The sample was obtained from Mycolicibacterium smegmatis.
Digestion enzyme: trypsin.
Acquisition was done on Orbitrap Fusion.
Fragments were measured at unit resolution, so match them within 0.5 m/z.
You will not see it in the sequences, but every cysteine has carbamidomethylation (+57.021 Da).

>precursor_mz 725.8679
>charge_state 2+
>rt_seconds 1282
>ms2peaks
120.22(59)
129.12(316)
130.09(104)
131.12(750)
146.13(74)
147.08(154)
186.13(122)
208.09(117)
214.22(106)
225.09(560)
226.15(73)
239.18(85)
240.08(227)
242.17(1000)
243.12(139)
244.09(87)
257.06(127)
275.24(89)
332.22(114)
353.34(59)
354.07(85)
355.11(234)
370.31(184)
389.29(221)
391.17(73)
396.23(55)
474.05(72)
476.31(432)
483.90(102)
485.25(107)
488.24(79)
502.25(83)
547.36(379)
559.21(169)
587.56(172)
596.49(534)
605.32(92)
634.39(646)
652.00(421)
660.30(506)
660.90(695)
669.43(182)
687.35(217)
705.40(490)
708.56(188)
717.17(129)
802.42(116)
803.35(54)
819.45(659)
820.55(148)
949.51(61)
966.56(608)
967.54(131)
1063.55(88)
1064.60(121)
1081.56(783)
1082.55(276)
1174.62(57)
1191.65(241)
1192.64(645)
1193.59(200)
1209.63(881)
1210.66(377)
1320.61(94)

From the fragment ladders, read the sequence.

Precursor m/z 725.8679 at 2+ works out to 1449.721 Da neutral mass.

Stepping through the y ions from the C-terminus, beginning from water plus a proton (19.018):
y1 147.08: +128.06 = K/Q
y2 275.24: +128.16 = K/Q
y3 332.22: +56.98 = G
y4 389.29: +57.07 = G
y5 476.31: +87.02 = S
y6 547.36: +71.05 = A
y7 634.39: +87.03 = S
y8 705.40: +71.01 = A
y9 819.45: +114.05 = N
y10 966.56: +147.11 = F
y11 1081.56: +115.00 = D
y12 1209.63: +128.07 = K/Q
Whole peptide (MH+) minus the last y ion: 241.10 = possibly K/Q + L/I

Reading from the N-terminal end, the b series starts at a proton (1.007):
b2 242.17: +241.16 = possibly K/Q + L/I
b3 370.31: +128.14 = K/Q
b4 485.25: +114.94 = D

So far the sequence reads [241.16 Da](K/Q)DFNASASGG(K/Q)(K/Q), with masses in place of the unread parts.

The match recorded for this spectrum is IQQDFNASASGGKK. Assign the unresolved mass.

241.16 Da is IQ, whose residues add up to 241.143.
Calculated mass 1449.721 Da; observed 1449.721 Da.

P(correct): 0.99
Peak identities: 120.22 = imm F; 129.12 = y(1)-H2O; 147.08 = y(1); 214.22 = a(2); 225.09 = b(2)-NH3; 242.17 = b(2); 275.24 = y(2); 332.22 = y(3); 370.31 = b(3); 389.29 = y(4); 476.31 = y(5); 483.90 = y(10)++; 485.25 = b(4); 547.36 = y(6); 605.32 = y(12)++; 634.39 = y(7); 669.43 = y(13)++; 687.35 = y(8)-H2O; 705.40 = y(8); 717.17 = prec-H2O++; 802.42 = y(9)-NH3; 803.35 = y(9)-NH3 isotope; 819.45 = y(9); 820.55 = y(9) isotope; 949.51 = y(10)-NH3; 966.56 = y(10); 967.54 = y(10) isotope; 1063.55 = y(11)-H2O; 1064.60 = y(11)-NH3; 1081.56 = y(11); 1082.55 = y(11) isotope; 1191.65 = y(12)-H2O; 1209.63 = y(12); 1210.66 = y(12) isotope; 1320.61 = y(13)-NH3